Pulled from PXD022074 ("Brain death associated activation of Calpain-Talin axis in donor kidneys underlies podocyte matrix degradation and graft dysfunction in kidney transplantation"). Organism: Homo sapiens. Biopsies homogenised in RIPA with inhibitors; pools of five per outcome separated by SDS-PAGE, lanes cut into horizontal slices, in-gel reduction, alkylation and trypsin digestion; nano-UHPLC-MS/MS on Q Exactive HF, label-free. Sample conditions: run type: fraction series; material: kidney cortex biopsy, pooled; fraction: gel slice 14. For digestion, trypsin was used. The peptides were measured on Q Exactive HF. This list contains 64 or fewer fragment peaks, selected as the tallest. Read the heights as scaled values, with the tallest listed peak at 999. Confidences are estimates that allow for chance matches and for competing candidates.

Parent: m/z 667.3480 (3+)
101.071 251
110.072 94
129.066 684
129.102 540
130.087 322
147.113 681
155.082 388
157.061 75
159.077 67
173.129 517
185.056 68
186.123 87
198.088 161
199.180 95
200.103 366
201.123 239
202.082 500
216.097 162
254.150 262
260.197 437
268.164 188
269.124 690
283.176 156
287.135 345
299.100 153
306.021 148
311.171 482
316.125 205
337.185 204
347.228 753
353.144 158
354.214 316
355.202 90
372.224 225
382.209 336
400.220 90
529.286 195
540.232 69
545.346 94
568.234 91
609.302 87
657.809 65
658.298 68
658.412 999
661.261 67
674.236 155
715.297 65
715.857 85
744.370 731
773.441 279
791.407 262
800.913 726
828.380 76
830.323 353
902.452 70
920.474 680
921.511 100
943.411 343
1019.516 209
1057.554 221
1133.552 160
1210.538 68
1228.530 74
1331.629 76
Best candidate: AGASIIGVNC[+57.0215]HFDPTISLK (confidence 99%)
Elemental formula: C88H142N24O27S
Precursor error: +1.2 ppm
Explained intensity: 61%
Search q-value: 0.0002
Protein match: Betaine--homocysteine S-methyltransferase 1 (BHMT, Q93088)
Protein's organism: Homo sapiens
Observed mass: 1999.022 Da
Fragment matches:
101.071 251 a2
110.072 94 immonium H
129.066 684 b2
129.102 540 y1-H2O
130.087 322 y1-NH3
147.113 681 y1
155.082 388 unassigned
157.061 75 unassigned
159.077 67 int. AS
173.129 517 int. SI-CO
185.056 68 unassigned
186.123 87 unassigned
198.088 161 int. GAS-H2O
199.180 95 unassigned
200.103 366 b3
201.123 239 int. SI
202.082 500 unassigned
216.097 162 int. GAS
254.150 262 unassigned
260.197 437 y2
268.164 188 unassigned
269.124 690 b4-H2O
283.176 156 unassigned
287.135 345 b4
299.100 153 unassigned
306.021 148 unassigned
311.171 482 unassigned
316.125 205 unassigned
337.185 204 unassigned
347.228 753 y3
353.144 158 unassigned
354.214 316 unassigned
355.202 90 unassigned
372.224 225 a5
382.209 336 b5-H2O
400.220 90 b5
529.286 195 y9^2+
540.232 69 unassigned
545.346 94 unassigned
568.234 91 unassigned
609.302 87 y10^2+
657.809 65 y11-NH3^2+
658.298 68 unassigned
658.412 999 y6
661.261 67 unassigned
674.236 155 unassigned
715.297 65 unassigned
715.857 85 y12^2+
744.370 731 y13^2+
773.441 279 y7
791.407 262 unassigned
800.913 726 y14^2+
828.380 76 unassigned
830.323 353 unassigned
902.452 70 unassigned
920.474 680 unassigned
921.511 100 unassigned
943.411 343 unassigned
1019.516 209 unassigned
1057.554 221 y9
1133.552 160 unassigned
1210.538 68 unassigned
1228.530 74 unassigned
1331.629 76 y11
Probably co-isolated: SNNVEMDWVLK [z=2] - 202.08: b2, 316.13: b3, 545.35: y4, 791.41: y6, 1019.52: y8